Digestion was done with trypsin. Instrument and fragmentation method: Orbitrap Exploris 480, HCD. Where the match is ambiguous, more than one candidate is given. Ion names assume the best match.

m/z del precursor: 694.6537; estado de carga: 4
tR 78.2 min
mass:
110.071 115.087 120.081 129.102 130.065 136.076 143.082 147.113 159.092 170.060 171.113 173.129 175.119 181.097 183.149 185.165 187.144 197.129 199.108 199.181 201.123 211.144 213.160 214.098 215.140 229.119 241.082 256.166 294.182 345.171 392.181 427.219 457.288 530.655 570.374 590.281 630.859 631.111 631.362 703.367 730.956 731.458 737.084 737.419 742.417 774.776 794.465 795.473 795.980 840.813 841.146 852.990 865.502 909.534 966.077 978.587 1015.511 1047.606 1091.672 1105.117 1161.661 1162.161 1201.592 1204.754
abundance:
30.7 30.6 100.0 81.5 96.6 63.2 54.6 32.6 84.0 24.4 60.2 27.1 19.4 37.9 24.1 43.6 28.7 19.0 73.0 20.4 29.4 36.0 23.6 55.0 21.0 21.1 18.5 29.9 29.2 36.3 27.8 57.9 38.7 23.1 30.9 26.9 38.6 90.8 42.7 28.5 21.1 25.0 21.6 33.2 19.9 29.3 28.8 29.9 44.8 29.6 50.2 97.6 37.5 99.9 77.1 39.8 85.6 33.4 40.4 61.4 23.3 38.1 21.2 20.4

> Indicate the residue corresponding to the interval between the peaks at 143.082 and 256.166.
For a gap of 113.084, the match is leucine or isoleucine (L/I), with residue mass 113.084.

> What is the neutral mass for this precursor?
2774.586 Da, calculated as (m/z − 1.00728) × 4.

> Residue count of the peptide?
It contains 26 residues.

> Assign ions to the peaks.
110.071: imm H, 115.087: a2, 129.102: y1-18, 136.076: imm Y, 143.082: b2, 147.113: y1, 256.166: b3, 392.181: internal IDY, 427.219: internal PTID, 457.288: y4, 530.655: y15^3, 570.374: y5, 590.281: internal PTIDY, 630.859: y23^4, 631.111: y23^4 iso1, 631.362: y23^4 iso2, 703.367: internal PTIDYL, 730.956: y14^2, 731.458: y14^2 iso1, 737.084: y20^3, 737.419: y20^3 iso1, 774.776: y21^3, 794.465: y7, 795.473: y15^2, 795.980: y15^2 iso1, 840.813: y23^3, 841.146: y23^3 iso1, 852.990: y16^2, 865.502: y8, 909.534: y17^2, 966.077: y18^2, 978.587: y9, 1047.606: y19^2, 1091.672: y10, 1105.117: y20^2, 1161.661: y21^2, 1162.161: y21^2 iso1, 1204.754: y11

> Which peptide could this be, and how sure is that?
{"AALPTIDYLIDEGAKIILASHLGRPK": "fairly high, 90%"}